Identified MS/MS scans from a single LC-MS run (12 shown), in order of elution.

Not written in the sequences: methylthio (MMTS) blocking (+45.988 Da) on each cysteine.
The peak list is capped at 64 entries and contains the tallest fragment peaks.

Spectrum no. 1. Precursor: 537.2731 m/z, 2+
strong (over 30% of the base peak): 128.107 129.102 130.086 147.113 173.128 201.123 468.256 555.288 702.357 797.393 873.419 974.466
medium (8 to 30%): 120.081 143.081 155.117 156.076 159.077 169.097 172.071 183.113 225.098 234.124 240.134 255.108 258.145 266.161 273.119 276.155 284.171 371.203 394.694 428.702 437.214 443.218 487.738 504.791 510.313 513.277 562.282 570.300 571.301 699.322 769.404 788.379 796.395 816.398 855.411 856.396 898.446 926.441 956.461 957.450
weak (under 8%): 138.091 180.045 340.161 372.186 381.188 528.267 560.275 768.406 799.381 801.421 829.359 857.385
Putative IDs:
1. VTGNFSPSHK, 0.99
Peak labels: y1 +K (147.113); y2 +H (284.171); y3 +S (371.203); y4 +P (468.256); y5 +S (555.288); y6 +F (702.357); y7 +N (816.398); y8 +G (873.419); y8²⁺ (437.214); y9 +T (974.466); y9²⁺ (487.738); b2 +VT (201.123); b3 +G (258.145); b4 +N (372.186); y1-H2O (129.102); y1-NH3 (130.086); y2-H2O (266.161); y8-H2O (855.411); y8-NH3 (856.396); y8-NH3²⁺ (428.702); y9-H2O (956.461); b2-H2O (183.113); b3-H2O (240.134); a2 (173.128); prec-H2O²⁺ (528.267); internal TG (159.077); internal GN (172.071); internal SH (225.098); internal TGN-H2O (255.108); internal TGN (273.119); imm(F) (120.081)

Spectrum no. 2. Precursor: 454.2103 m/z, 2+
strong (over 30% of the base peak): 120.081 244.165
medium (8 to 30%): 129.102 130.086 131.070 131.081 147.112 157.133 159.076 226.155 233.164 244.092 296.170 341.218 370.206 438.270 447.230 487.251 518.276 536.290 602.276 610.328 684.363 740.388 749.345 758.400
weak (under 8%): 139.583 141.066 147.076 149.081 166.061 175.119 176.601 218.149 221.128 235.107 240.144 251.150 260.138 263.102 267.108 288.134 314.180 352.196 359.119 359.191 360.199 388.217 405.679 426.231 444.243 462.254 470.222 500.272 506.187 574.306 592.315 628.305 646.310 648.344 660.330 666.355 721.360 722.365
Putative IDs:
1. GTFDQDPK, 0.99
Peak labels: y1 +K (147.112); y2 +P (244.165); y3 +D (359.191); y4 +Q (487.251); y5 +D (602.276); y6 +F (749.345); b2 +GT (159.076); y1-H2O (129.102); y1-NH3 (130.086); y2-H2O (226.155); y4-NH3 (470.222); b2-H2O (141.066); b3-H2O (288.134); a2 (131.081); internal FD-CO (235.107); internal DQ (244.092); internal FD (263.102); internal DQD (359.119); internal FDQD (506.187); imm(F) (120.081)

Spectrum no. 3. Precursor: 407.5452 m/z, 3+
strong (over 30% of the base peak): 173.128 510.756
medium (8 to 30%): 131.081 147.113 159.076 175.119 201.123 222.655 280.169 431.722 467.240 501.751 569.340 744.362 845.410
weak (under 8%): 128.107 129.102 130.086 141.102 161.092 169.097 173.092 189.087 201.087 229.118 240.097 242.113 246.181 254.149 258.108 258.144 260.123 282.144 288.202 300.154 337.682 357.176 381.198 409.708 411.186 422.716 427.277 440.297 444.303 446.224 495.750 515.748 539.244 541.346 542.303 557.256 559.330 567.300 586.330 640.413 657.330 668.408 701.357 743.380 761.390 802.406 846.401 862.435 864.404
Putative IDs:
1. SLSATSDDLRR, 0.99
Peak labels: y1 +R (175.119); y3 +LR (444.303); y3²⁺ (222.655); y4 +D (559.330); y4²⁺ (280.169); y5²⁺ +D (337.682); y6 +S (761.390); y6²⁺ (381.198); y7 +T (862.435); y7²⁺ (431.722); y8²⁺ +A (467.240); y9²⁺ +S (510.756); y10²⁺ +L (567.300); b2 +SL (201.123); y3-NH3 (427.277); y4-NH3 (542.303); y5-NH3 (657.330); y6-H2O (743.380); y6-NH3 (744.362); y7-NH3 (845.410); y7-H2O²⁺ (422.716); y9-H2O²⁺ (501.751); a2 (173.128); internal SA-CO (131.081); internal SA (159.076); internal TS-CO (161.092); internal AT (173.092); internal TS (189.087); internal DL (229.118); internal SAT-H2O (242.113); internal SAT (260.123)

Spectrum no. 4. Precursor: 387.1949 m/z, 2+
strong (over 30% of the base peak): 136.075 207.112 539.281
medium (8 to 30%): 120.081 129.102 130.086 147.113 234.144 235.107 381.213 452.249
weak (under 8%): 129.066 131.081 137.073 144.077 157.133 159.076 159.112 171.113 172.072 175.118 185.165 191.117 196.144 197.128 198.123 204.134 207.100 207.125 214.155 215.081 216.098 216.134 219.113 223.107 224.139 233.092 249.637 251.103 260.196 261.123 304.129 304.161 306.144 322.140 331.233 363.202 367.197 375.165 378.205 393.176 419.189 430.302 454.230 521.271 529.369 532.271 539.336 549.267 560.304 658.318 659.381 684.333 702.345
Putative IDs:
1. AYSAFSK, 0.99
Peak labels: y1 +K (147.113); y2 +S (234.144); y3 +F (381.213); y4 +A (452.249); y5 +S (539.281); y6 +Y (702.345); b2 +AY (235.107); b3 +S (322.140); b4 +A (393.176); y1-H2O (129.102); y1-NH3 (130.086); y2-H2O (216.134); y3-H2O (363.202); y5-H2O (521.271); y6-H2O (684.333); b3-H2O (304.129); b4-H2O (375.165); a2 (207.112); internal SA-CO (131.081); internal SA (159.076); internal AF-CO (191.117); internal AF (219.113); internal YS-CO (223.107); internal YS-H2O (233.092); internal YS (251.103); internal SAF (306.144); imm(F) (120.081); imm(Y) (136.075)

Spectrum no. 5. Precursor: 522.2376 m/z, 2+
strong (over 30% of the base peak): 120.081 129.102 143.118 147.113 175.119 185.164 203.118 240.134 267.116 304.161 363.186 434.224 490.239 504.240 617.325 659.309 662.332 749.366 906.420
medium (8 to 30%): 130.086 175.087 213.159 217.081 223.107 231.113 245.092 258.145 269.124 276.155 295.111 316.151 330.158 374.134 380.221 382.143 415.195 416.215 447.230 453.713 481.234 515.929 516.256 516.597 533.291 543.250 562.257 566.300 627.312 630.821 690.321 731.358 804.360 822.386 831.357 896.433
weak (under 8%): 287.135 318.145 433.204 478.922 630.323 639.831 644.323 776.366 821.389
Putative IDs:
1. M(+15.99)FSEVASEK, 0.99
Peak labels: y1 +K (147.113); y2 +E (276.155); y3 +S (363.186); y4 +A (434.224); y5 +V (533.291); y6 +E (662.332); y7 +S (749.366); y8 +F (896.433); b2 +M(+15.99)F (295.111); b3 +S (382.143); y1-H2O (129.102); y1-NH3 (130.086); y2-H2O (258.145); y4-H2O (416.215); y6-H2O (644.323); y7-H2O (731.358); b2-CH4SO (231.113); b3-CH4SO (318.145); a2 (267.116); prec-CH4SO²⁺ (490.239); internal SEV (316.151); imm(F) (120.081)

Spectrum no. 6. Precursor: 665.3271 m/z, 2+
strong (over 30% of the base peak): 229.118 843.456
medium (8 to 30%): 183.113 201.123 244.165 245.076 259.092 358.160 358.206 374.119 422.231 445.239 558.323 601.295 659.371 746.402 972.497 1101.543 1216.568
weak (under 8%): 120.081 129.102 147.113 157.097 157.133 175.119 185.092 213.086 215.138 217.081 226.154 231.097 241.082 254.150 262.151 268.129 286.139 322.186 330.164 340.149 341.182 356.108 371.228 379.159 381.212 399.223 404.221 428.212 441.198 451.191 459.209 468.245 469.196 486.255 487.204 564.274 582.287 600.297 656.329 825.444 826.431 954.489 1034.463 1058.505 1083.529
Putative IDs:
1. LDEEPSTISNPK, 0.99
Peak labels: y1 +K (147.113); y2 +P (244.165); y3 +N (358.206); y4 +S (445.239); y5 +I (558.323); y6 +T (659.371); y7 +S (746.402); y8 +P (843.456); y8²⁺ (422.231); y9 +E (972.497); y10 +E (1101.543); y11 +D (1216.568); b2 +LD (229.118); b3 +E (358.160); b4 +E (487.204); y1-H2O (129.102); y2-H2O (226.154); y3-NH3 (341.182); y4-NH3 (428.212); y8-H2O (825.444); y8-NH3 (826.431); y9-H2O (954.489); y10-H2O (1083.529); b3-H2O (340.149); b4-H2O (469.196); a2 (201.123); a3 (330.164); a4 (459.209); prec-H2O²⁺ (656.329); internal PS-CO (157.097); internal PS (185.092); internal TI (215.138); internal DE-CO (217.081); internal EE-CO (231.097); internal EE-H2O (241.082); internal DE (245.076); internal EE (259.092); internal PST-H2O (268.129); internal PST (286.139); internal DEE-H2O (356.108); internal DEE (374.119); internal PSTI (399.223); internal PSTIS (486.255); internal PSTISN (600.297)

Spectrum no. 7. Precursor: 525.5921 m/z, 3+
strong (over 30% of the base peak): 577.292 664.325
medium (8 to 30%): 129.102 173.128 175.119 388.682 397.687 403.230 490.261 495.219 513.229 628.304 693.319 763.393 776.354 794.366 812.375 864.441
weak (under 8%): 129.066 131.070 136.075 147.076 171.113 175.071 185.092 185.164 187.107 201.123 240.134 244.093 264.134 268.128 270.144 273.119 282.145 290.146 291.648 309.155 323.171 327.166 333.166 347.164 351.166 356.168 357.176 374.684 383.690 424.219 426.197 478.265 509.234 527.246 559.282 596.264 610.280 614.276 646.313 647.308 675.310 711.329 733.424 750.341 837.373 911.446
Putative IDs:
1. (-17.03)-QKGESPTTVSSSIDR, 0.99
Peak labels: y1 +R (175.119); y2 +D (290.146); y3 +I (403.230); y4 +S (490.261); y5 +S (577.292); y6 +S (664.325); y7 +V (763.393); y8 +T (864.441); b2 +(-17.03)-QK (240.134); b4 +GE (426.197); b5 +S (513.229); b6 +P (610.280); b7 +T (711.329); b7²⁺ (356.168); b8 +T (812.375); b9 +V (911.446); y2-NH3 (273.119); y5-H2O (559.282); y6-H2O (646.313); b5-H2O (495.219); b7-H2O (693.319); b7-H2O²⁺ (347.164); b8-H2O (794.366); b8-H2O²⁺ (397.687); internal SS-CO (147.076); internal TV-CO (173.128); internal SS (175.071); internal SP (185.092); internal VS (187.107); internal TV (201.123)

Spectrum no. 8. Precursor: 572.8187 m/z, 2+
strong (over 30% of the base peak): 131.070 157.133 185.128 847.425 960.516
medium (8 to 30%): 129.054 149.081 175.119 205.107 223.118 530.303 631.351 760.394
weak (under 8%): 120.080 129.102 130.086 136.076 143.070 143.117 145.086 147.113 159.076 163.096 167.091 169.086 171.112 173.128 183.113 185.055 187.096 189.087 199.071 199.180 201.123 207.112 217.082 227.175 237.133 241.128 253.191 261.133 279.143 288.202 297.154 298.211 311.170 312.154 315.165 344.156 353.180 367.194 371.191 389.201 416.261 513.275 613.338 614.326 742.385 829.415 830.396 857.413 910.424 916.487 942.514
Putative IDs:
1. ALLSETNQLR, 0.99
Peak labels: y1 +R (175.119); y2 +L (288.202); y3 +Q (416.261); y4 +N (530.303); y5 +T (631.351); y6 +E (760.394); y7 +S (847.425); y8 +L (960.516); b2 +AL (185.128); b3 +L (298.211); y4-NH3 (513.275); y5-H2O (613.338); y5-NH3 (614.326); y6-H2O (742.385); y7-H2O (829.415); y7-NH3 (830.396); a2 (157.133); internal LS-CO (173.128); internal LS-H2O (183.113); internal SE-CO (189.087); internal SE-H2O (199.071); internal LL-CO (199.180); internal LS (201.123); internal SE (217.082); internal LL (227.175); internal TNQ (344.156)

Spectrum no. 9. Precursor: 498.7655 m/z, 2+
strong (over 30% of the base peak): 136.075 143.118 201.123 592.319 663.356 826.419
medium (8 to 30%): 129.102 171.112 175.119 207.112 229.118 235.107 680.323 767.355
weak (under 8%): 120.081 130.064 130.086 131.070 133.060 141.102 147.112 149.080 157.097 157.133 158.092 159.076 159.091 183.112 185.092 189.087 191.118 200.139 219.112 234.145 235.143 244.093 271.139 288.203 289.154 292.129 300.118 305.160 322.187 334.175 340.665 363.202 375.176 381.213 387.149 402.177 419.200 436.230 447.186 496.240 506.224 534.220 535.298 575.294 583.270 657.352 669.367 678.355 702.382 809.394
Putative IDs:
1. AVYAGVNFR, 0.99
Peak labels: y1 +R (175.119); y2 +F (322.187); y3 +N (436.230); y4 +V (535.298); y5 +G (592.319); y6 +A (663.356); y7 +Y (826.419); b2 +AV (171.112); b3 +Y (334.175); y1-NH3 (158.092); y2-NH3 (305.160); y3-NH3 (419.200); y5-NH3 (575.294); y7-NH3 (809.394); a2 (143.118); internal GV-CO (129.102); internal GV (157.097); internal YA-CO (207.112); internal YA (235.107); internal GVN (271.139); internal YAG (292.129); imm(F) (120.081); imm(Y) (136.075)

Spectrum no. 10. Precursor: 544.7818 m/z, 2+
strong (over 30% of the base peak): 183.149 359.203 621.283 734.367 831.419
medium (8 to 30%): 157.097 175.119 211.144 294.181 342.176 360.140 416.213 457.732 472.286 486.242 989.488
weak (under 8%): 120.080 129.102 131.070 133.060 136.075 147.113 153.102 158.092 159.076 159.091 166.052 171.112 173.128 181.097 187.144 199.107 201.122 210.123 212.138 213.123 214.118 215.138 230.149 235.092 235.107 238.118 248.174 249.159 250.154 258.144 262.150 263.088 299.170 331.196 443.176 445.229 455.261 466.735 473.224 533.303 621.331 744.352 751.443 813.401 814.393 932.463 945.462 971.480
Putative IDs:
1. VGTPLCIPSR, 0.99
Peak labels: y1 +R (175.119); y2 +S (262.150); y3 +P (359.203); y4 +I (472.286); y5 +C (621.283); y6 +L (734.367); y7 +P (831.419); y7²⁺ (416.213); y8 +T (932.463); y8²⁺ (466.735); y9 +G (989.488); b2 +VG (157.097); b3 +T (258.144); y1-NH3 (158.092); y3-NH3 (342.176); y4-NH3 (455.261); y7-H2O (813.401); y7-NH3 (814.393); y8-H2O²⁺ (457.732); y9-H2O (971.480); y9-H2O²⁺ (486.242); a2 (129.102); a3 (230.149); internal GT (159.076); internal TP-CO (171.112); internal TP-H2O (181.097); internal PL-CO (183.149); internal TP (199.107); internal PL (211.144); internal LC-CO (235.092); internal LC (263.088); internal PLC (360.140); internal PLCI (473.224)

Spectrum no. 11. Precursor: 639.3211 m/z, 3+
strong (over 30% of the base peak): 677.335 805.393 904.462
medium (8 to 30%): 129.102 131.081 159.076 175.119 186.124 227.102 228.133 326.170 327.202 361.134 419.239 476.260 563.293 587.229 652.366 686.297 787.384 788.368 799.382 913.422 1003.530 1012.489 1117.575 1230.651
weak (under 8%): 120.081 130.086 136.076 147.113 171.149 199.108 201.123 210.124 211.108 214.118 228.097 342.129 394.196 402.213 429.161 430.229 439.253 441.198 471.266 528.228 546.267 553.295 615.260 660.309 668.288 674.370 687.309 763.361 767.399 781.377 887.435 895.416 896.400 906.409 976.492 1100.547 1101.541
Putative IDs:
1. ASSDPEVINVVQNSGPFR, 0.99
Peak labels: y1 +R (175.119); y3 +PF (419.239); y3²⁺ (210.124); y4 +G (476.260); y5 +S (563.293); y6 +N (677.335); y7 +Q (805.393); y8 +V (904.462); y9 +V (1003.530); y10 +N (1117.575); y11 +I (1230.651); b2 +AS (159.076); b4 +SD (361.134); b6 +PE (587.229); b7 +V (686.297); b8 +I (799.382); b9 +N (913.422); b10 +V (1012.489); y3-NH3 (402.213); y5-NH3 (546.267); y6-NH3 (660.309); y7-H2O (787.384); y7-NH3 (788.368); y7-H2O²⁺ (394.196); y8-NH3 (887.435); y10-NH3 (1100.547); b3-H2O (228.097); b7-H2O (668.288); b8-H2O (781.377); b9-H2O (895.416); b9-NH3 (896.400); a2 (131.081); internal NV-CO (186.124); internal PE-CO (199.108); internal NV (214.118); internal PE (227.102); internal IN (228.133); internal PEV (326.170); internal VIN (327.202); internal DPE (342.129); internal SDPE (429.161); internal PEVI (439.253); internal DPEV (441.198); internal PEVIN (553.295); internal PEVINV (652.366); imm(F) (120.081)

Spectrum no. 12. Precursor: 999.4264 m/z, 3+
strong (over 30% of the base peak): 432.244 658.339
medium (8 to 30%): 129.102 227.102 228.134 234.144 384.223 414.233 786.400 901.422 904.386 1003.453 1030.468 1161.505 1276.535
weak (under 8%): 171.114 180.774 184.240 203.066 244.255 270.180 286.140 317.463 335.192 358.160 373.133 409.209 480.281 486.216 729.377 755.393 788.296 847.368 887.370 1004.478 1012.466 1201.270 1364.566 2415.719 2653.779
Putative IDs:
1. GVINLEECVIEDASDSDMEDGAPEPTSK, 0.99
Peak labels: y2 +SK (234.144); y3 +T (335.192); y4 +P (432.244); y6 +PE (658.339); y7 +A (729.377); y8 +G (786.400); y9 +D (901.422); y10 +E (1030.468); y11 +M (1161.505); y12 +D (1276.535); b3 +GVI (270.180); b4 +N (384.223); b7 +LEE (755.393); b8 +C (904.386); b9 +V (1003.453); y4-H2O (414.233); b5-NH3 (480.281); b8-NH3 (887.370); a2 (129.102); internal SD (203.066); internal PE (227.102); internal IN (228.134); internal PTS (286.140); internal IED (358.160); internal EDGA (373.133); internal NLEE (486.216)

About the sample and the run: Biological source: Marchantia polymorpha. Cleavage enzyme: trypsin. Mass spectrometer Orbitrap Exploris 480, fragmentation HCD.